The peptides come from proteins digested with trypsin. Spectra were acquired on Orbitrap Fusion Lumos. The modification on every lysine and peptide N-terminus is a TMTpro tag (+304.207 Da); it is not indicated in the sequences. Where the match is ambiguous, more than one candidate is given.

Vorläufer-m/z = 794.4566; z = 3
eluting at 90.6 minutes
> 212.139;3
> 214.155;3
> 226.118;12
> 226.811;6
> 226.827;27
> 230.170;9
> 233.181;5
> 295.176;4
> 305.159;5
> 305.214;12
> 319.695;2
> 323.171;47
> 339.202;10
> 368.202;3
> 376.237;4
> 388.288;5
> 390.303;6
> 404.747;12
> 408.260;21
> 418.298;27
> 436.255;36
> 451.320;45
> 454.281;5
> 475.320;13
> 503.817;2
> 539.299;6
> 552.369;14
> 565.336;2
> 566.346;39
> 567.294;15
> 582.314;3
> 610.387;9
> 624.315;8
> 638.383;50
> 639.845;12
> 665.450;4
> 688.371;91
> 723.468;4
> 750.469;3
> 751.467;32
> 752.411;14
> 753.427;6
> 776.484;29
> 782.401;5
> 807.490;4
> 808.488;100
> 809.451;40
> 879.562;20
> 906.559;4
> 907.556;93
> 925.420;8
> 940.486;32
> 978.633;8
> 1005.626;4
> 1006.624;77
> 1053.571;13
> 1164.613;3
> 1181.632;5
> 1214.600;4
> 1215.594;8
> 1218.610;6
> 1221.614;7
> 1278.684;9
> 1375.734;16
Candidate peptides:
- IGYIGVVPPQIMGWDK - 0.99
PTMs: only the fixed ones
Mass error: +0.2 ppm
Explained intensity: 79%
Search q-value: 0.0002
Neutral mass: 2380.348 Da
Ion assignments: 451.320 = y1, 566.346 = y2, 809.451 = y4, 940.486 = y5, 1053.571 = y6, 1181.632 = y7, 1278.684 = y8, 639.845 = y8^2, 1375.734 = y9, 688.371 = y9^2, 418.298 = b1, 475.320 = b2, 638.383 = b3, 751.467 = b4, 808.488 = b5, 907.556 = b6, 1006.624 = b7, 368.202 = y3-NH3^2, 1164.613 = y7-NH3, 582.314 = y7-H2O^2, 390.303 = a1, 610.387 = a3, 723.468 = a4, 879.562 = a6, 978.633 = a7, 226.118 = PQ internal, 323.171 = PPQ internal, 339.202 = PQI internal, 436.255 = PPQI internal, 567.294 = PPQIM internal, 624.315 = PPQIMG internal, 305.214 = cleaved tag